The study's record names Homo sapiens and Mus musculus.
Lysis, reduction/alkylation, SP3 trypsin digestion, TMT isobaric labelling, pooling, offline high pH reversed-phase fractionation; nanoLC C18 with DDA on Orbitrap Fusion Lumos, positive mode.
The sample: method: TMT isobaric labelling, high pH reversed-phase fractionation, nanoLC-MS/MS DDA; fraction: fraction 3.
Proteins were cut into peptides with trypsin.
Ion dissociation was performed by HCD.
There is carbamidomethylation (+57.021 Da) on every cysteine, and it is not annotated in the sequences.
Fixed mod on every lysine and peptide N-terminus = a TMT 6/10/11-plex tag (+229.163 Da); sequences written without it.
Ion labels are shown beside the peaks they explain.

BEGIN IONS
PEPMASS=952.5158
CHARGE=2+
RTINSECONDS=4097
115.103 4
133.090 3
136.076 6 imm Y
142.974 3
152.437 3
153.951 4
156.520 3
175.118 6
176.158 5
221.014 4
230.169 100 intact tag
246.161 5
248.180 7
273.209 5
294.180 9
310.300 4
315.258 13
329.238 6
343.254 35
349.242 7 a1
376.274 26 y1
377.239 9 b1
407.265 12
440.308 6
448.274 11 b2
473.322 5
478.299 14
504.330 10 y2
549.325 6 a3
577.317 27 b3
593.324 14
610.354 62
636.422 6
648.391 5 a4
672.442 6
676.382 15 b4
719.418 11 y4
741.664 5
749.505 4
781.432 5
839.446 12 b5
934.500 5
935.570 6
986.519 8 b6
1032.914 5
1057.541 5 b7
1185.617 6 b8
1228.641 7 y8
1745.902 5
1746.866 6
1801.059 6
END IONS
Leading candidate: FAEVYFAQSQQK
ID confidence: near certain, 99%
Modifications: only the fixed ones
Formula: C83[13C]8H136N18[15N]2O24
Theoretical neutral mass: 1903.0245 Da
Mass error: -3.9 ppm
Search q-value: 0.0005
Precursor neutral mass: 1903.017 Da
Residues the ladder does not order: S9-Q10